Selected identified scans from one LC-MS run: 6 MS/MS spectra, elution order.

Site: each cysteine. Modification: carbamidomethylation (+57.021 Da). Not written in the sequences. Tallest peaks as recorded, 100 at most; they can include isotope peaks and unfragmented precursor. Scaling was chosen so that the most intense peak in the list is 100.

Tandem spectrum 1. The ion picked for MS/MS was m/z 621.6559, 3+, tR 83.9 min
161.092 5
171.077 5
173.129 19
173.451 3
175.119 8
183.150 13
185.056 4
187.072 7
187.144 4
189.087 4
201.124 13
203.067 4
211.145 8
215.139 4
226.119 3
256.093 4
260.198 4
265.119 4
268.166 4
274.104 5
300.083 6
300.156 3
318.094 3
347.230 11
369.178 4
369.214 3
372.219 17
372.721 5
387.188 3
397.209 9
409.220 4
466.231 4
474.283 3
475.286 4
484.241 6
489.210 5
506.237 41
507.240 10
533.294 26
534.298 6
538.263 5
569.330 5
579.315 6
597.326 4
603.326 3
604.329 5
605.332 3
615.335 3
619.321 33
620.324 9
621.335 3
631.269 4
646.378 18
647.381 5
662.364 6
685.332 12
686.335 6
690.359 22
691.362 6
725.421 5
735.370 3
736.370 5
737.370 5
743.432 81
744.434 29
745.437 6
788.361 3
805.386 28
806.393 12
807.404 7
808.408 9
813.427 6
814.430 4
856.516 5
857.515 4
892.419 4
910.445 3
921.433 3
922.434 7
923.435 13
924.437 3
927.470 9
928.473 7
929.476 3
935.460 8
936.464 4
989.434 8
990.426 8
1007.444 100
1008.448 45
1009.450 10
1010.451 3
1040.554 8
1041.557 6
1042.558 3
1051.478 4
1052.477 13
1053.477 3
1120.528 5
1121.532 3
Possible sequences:
* RYADLADSDIPLGESLK [firm, 99%]
Mods: none
Bond coverage: 11 of 16
Order not shown by the fragments: R1-D4, G13-E14, L16-K17
What each peak is: int(SL-CO) = 173.13, int(IP-CO) = 183.15, int(DS-H2O) = 185.06, int(AD) = 187.07, int(SL) = 201.12, int(DS) = 203.07, int(IP) = 211.15, int(ADS-H2O) = 256.09, y2+ = 260.20, int(PLG) = 268.17, int(ADS) = 274.10, int(DSD-H2O) = 300.08, int(ADL) = 300.16, int(DSD) = 318.09, y3+ = 347.23, y7++ = 372.22, y7++ isotope = 372.72, int(LADS) = 387.19, int(PLGE) = 397.21, int(PLGES) = 484.24, b4-NH3+ = 489.21, b4+ = 506.24, b4+ isotope = 507.24, y5+ = 533.29, y5+ isotope = 534.30, int(PLGESL) = 597.33, b5+ = 619.32, b5+ isotope = 620.32, y6+ = 646.38, y6+ isotope = 647.38, a6+ = 662.36, b6+ = 690.36, b6+ isotope = 691.36, y7-H2O+ = 725.42, y7+ = 743.43, y7+ isotope = 744.43, y7+ 2nd isotope = 745.44, b7-NH3+ = 788.36, b7+ = 805.39, b7+ isotope = 806.39, y8+ = 856.52, y8+ isotope = 857.52, b8+ = 892.42, b9-H2O+ = 989.43, b9+ = 1007.44, b9+ isotope = 1008.45, b9+ 2nd isotope = 1009.45, b9+ 3rd isotope = 1010.45, b10+ = 1120.53, b10+ isotope = 1121.53

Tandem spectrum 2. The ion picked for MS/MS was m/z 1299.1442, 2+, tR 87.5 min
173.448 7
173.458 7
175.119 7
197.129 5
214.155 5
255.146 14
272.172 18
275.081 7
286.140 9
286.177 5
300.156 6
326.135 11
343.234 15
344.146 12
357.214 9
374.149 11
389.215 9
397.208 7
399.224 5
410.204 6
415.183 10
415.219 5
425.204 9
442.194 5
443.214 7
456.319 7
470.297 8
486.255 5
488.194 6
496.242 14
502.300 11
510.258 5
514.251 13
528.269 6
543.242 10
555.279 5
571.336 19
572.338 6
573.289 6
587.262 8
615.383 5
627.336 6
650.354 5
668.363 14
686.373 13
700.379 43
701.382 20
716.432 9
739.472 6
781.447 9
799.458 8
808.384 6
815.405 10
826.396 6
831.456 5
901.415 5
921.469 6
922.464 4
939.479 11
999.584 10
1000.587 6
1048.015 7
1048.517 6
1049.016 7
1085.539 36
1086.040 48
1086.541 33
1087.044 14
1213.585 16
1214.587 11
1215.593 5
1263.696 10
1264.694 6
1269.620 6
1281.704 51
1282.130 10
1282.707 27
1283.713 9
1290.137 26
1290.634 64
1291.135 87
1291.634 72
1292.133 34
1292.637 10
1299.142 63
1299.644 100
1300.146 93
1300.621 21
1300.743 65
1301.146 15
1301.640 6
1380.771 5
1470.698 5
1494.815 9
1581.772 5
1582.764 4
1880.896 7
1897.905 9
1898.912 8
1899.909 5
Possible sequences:
* QLADVCGGVVGATRPATEDEWIPR [good, 90%]
Mods: only the fixed ones
Bond coverage: 7 of 23
Order not shown by the fragments: Q1-D4, V5-R14, P15-E18, W21-I22
What each peak is: y1+ = 175.12, a2+ = 214.16, y2-NH3+ = 255.15, y2+ = 272.17, int(CGG) = 275.08, int(ADV) = 286.14, int(LAD) = 300.16, int(VCGG) = 374.15, int(LADV) = 399.22, b4-H2O+ = 410.20, b5-NH3+ = 510.26, y4+ = 571.34, y4+ isotope = 572.34, y5+ = 700.38, y5+ isotope = 701.38, y6+ = 815.41, y20++ = 1085.54, y20++ isotope = 1086.04, y20++ 2nd isotope = 1086.54, y20++ 3rd isotope = 1087.04, y10+ = 1213.59, y10+ isotope = 1214.59, y10+ 2nd isotope = 1215.59, prec-H2O++ = 1290.14, prec-NH3++ = 1290.63, prec-NH3++ isotope = 1291.14, prec-NH3++ 2nd isotope = 1291.63, prec-NH3++ 3rd isotope = 1292.13, prec++ = 1299.14, prec++ isotope = 1299.64, prec++ 2nd isotope = 1300.15, y14-NH3+ = 1581.77, y14-NH3+ isotope = 1582.76, b19-NH3+ = 1880.90, b19+ = 1897.91, b19+ isotope = 1898.91, b19+ 2nd isotope = 1899.91

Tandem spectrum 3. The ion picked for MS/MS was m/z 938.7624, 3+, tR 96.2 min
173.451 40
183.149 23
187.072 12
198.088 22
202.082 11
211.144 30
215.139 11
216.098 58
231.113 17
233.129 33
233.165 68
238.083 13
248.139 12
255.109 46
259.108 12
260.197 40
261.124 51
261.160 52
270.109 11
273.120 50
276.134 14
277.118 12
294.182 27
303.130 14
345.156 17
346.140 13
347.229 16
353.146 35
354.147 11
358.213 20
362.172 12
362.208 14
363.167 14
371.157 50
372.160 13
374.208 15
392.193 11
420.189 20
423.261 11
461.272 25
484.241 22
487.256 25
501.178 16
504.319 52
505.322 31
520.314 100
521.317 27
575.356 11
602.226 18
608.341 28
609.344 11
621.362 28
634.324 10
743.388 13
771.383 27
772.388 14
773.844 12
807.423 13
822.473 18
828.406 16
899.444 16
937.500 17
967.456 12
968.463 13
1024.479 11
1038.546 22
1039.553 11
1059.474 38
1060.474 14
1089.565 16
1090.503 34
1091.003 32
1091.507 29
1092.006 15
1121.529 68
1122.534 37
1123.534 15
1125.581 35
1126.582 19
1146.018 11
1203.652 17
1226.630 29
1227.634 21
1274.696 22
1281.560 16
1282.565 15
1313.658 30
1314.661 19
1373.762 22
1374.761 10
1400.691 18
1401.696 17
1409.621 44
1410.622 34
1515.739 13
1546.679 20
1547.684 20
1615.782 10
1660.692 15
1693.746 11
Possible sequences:
* GSQFSQPLFEFHGACPGCGETPYIK [firm, 99%]
Mods: only the fixed ones
Bond coverage: 15 of 24
Order not shown by the fragments: G1-Q3, S5-Q6, P7-E10, G13-A14, G19-E20, I24-K25
What each peak is: b3-H2O+ = 255.11, y2+ = 260.20, b3+ = 273.12, int(SQF-H2O) = 345.16, int(PLF) = 358.21, int(TPY) = 362.17, int(SQF) = 363.17, int(PYI) = 374.21, a4+ = 392.19, b4+ = 420.19, y3+ = 423.26, int(PLFE) = 487.26, int(PGCGE) = 501.18, y4+ = 520.31, y4+ isotope = 521.32, int(PGCGET) = 602.23, y5+ = 621.36, int(PLFEF) = 634.32, int(PLFEFH) = 771.38, int(PLFEFH) isotope = 772.39, y14++ = 773.84, y7+ = 807.42, y8+ = 967.46, y8+ isotope = 968.46, y9+ = 1024.48, y19++ = 1090.50, y19++ isotope = 1091.00, y19++ 2nd isotope = 1091.51, y19++ 3rd isotope = 1092.01, b10+ = 1121.53, b10+ isotope = 1122.53, b10+ 2nd isotope = 1123.53, y20-NH3++ = 1146.02, y11+ = 1281.56, y11+ isotope = 1282.57, y13+ = 1409.62, y13+ isotope = 1410.62, y14+ = 1546.68, y14+ isotope = 1547.68, b15+ = 1693.75

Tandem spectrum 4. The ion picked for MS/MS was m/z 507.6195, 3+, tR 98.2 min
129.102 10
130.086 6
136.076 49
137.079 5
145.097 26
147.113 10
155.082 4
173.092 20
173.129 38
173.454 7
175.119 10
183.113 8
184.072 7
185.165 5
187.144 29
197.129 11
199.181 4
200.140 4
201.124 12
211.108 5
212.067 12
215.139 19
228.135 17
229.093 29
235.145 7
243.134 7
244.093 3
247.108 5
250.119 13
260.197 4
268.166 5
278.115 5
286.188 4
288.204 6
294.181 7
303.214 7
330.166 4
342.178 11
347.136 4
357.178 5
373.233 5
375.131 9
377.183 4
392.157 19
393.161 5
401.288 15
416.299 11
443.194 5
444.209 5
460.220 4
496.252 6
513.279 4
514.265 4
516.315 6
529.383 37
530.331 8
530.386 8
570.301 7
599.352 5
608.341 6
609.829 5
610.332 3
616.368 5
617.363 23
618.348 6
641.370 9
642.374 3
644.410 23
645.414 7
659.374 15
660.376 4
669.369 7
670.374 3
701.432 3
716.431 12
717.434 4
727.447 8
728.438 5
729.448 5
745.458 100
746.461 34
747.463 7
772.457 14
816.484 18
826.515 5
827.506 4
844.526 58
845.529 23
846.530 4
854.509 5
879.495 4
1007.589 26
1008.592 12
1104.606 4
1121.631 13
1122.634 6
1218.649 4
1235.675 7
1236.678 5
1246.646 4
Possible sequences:
* ATINNYVTDLLRK [firm, 99%]
Mods: none
Bond coverage: 11 of 12
Order not shown by the fragments: A1-T2
What each peak is: y1-H2O+ = 129.10, y1-NH3+ = 130.09, imm(Y) = 136.08, imm(Y) isotope = 137.08, a2+ = 145.10, y1+ = 147.11, b2-H2O+ = 155.08, b2+ = 173.09, int(VT-CO) = 173.13, int(VT-H2O) = 183.11, int(TI-CO) = 187.14, int(TI-H2O) = 197.13, y3-NH3++ = 200.14, int(VT) = 201.12, int(TI) = 215.14, int(IN) = 228.14, int(NN) = 229.09, int(NY-CO) = 250.12, b3-H2O+ = 268.17, int(NY) = 278.12, y2-NH3+ = 286.19, y2+ = 303.21, int(TDL) = 330.17, int(INN) = 342.18, y6++ = 373.23, int(NYV) = 377.18, int(NNY) = 392.16, int(NNY) isotope = 393.16, y3+ = 416.30, b5-H2O+ = 496.25, b5+ = 514.27, y4+ = 529.38, y4+ isotope = 530.39, y10-NH3++ = 609.83, y10-NH3++ isotope = 610.33, y10++ = 618.35, y5+ = 644.41, y5+ isotope = 645.41, y6-H2O+ = 727.45, y6-NH3+ = 728.44, y6-NH3+ isotope = 729.45, y6+ = 745.46, y6+ isotope = 746.46, y6+ 2nd isotope = 747.46, y7-H2O+ = 826.52, y7-NH3+ = 827.51, y7+ = 844.53, y7+ isotope = 845.53, y7+ 2nd isotope = 846.53, y8+ = 1007.59, y8+ isotope = 1008.59, y9-NH3+ = 1104.61, y9+ = 1121.63, y9+ isotope = 1122.63, b11+ = 1218.65, y10+ = 1235.68, y10+ isotope = 1236.68
Probably mixed in: ELLEELIR [z=2] - y1+ = 175.12, b2+ = 243.13, y2+ = 288.20, y3+ = 401.29, y4+ = 530.33, y5+ = 659.37, y6+ = 772.46

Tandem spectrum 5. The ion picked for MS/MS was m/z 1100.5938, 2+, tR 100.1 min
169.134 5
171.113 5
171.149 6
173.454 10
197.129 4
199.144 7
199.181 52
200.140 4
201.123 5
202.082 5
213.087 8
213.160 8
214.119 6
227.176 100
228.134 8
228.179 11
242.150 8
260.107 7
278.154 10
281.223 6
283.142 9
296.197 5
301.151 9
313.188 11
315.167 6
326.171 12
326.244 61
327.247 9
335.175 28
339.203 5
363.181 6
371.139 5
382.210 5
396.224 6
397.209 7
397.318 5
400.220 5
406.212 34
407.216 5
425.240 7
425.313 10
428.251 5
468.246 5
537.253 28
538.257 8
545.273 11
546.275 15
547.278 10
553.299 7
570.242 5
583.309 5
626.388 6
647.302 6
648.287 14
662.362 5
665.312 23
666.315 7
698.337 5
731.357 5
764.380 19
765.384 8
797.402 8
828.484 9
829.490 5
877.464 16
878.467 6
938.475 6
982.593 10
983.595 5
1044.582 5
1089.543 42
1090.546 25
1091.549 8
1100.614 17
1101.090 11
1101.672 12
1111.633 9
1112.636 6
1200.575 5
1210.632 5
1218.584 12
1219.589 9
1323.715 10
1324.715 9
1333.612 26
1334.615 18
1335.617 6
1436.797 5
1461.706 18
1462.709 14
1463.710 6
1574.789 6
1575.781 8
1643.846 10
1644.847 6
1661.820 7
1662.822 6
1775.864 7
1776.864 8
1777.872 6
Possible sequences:
* LIVVNSLKDEPDIVQMAGMK [firm, 99%]
Mods: none
Bond coverage: 16 of 19
Order not shown by the fragments: P11-D12, M19-K20
What each peak is: int(VV-CO) = 171.15, int(VV) = 199.14, a2+ = 199.18, int(VQ-CO) = 200.14, int(SL) = 201.12, int(NS) = 202.08, int(PD) = 213.09, int(IV) = 213.16, int(VN) = 214.12, b2+ = 227.18, int(VQ) = 228.13, b2+ isotope = 228.18, int(QM) = 260.11, y2+ = 278.15, int(VNS-H2O) = 283.14, int(VNS) = 301.15, int(VVN) = 313.19, int(NSL) = 315.17, int(PDI) = 326.17, b3+ = 326.24, b3+ isotope = 327.25, y3+ = 335.18, a4+ = 397.32, int(VVNS) = 400.22, y4+ = 406.21, y4+ isotope = 407.22, int(PDIV) = 425.24, b4+ = 425.31, y5+ = 537.25, y5+ isotope = 538.26, y10++ = 545.27, int(PDIVQ) = 553.30, b6+ = 626.39, y6-NH3+ = 648.29, b12++ = 662.36, y6+ = 665.31, y6+ isotope = 666.32, y13++ = 731.36, y7+ = 764.38, y7+ isotope = 765.38, y8+ = 877.46, y8+ isotope = 878.47, b9+ = 982.59, b9+ isotope = 983.60, y10+ = 1089.54, y10+ isotope = 1090.55, y10+ 2nd isotope = 1091.55, b10+ = 1111.63, b10+ isotope = 1112.64, y11-H2O+ = 1200.58, y11+ = 1218.58, y11+ isotope = 1219.59, b12+ = 1323.72, b12+ isotope = 1324.72, y12+ = 1333.61, y12+ isotope = 1334.62, y12+ 2nd isotope = 1335.62, b13+ = 1436.80, y13+ = 1461.71, y13+ isotope = 1462.71, y13+ 2nd isotope = 1463.71, y14+ = 1574.79, y14+ isotope = 1575.78, y15+ = 1661.82, y15+ isotope = 1662.82, y16+ = 1775.86, y16+ isotope = 1776.86, y16+ 2nd isotope = 1777.87

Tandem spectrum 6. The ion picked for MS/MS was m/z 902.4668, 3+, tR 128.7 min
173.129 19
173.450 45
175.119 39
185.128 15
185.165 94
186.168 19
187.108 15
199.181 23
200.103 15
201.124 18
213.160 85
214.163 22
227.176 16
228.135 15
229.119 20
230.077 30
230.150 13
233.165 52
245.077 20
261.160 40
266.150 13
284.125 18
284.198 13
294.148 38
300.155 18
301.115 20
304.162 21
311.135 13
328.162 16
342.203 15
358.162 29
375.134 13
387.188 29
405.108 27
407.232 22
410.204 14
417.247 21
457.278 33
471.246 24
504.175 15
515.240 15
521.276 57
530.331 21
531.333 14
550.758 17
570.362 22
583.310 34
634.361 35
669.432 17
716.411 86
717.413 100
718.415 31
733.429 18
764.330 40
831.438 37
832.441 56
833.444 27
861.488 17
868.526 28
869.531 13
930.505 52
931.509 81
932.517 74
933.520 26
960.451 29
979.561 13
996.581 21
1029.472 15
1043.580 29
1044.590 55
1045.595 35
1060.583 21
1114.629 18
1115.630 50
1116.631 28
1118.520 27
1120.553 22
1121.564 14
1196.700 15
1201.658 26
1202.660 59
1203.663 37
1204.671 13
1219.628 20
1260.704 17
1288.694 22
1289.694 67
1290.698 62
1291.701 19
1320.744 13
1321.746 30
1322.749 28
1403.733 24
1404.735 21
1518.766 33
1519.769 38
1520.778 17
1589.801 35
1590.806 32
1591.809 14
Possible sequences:
* FIVCDEPVSALDVSIQAQVLNLM[Oxidation]K [firm, 99%]
Mods: oxidation on M23
Bond coverage: 12 of 23
Order not shown by the fragments: F1-I2, V3-E6, P7-V8, S9-A10, L11-V13, S14-I15, Q16-A17, M23-K24
What each peak is: y2-CH4SO+ = 230.15, a2+ = 233.17, b2+ = 261.16, y2+ = 294.15, int(ALD) = 300.16, int(QAQ) = 328.16, int(VCD) = 375.13, int(SALD) = 387.19, int(CDE) = 405.11, y3+ = 407.23, y4-CH4SO+ = 457.28, int(VCDE) = 504.18, y4+ = 521.28, y5-CH4SO+ = 570.36, int(PVSALD) = 583.31, y5+ = 634.36, y6-CH4SO+ = 669.43, y6+ = 733.43, b6+ = 764.33, y7+ = 861.49, y8-CH4SO+ = 868.53, y8-CH4SO+ isotope = 869.53, b8+ = 960.45, y9-CH4SO+ = 996.58, b9-H2O+ = 1029.47, y9+ = 1060.58, b10+ = 1118.52, y11-CH4SO+ = 1196.70, y11+ = 1260.70

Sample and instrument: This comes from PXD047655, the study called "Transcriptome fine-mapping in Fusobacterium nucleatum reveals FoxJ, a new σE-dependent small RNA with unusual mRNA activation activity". Source species: Fusobacterium nucleatum subsp. nucleatum ATCC 23726. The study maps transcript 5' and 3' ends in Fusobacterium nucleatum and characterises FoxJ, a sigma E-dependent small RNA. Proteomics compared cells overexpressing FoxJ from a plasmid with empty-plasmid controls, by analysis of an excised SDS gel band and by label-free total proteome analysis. Recorded for this sample: strain: ATCC 23726; material: cells; genome: NZ_CP028109.1. The digest was prepared with trypsin. Mass spectrometer Orbitrap Fusion, fragmentation HCD.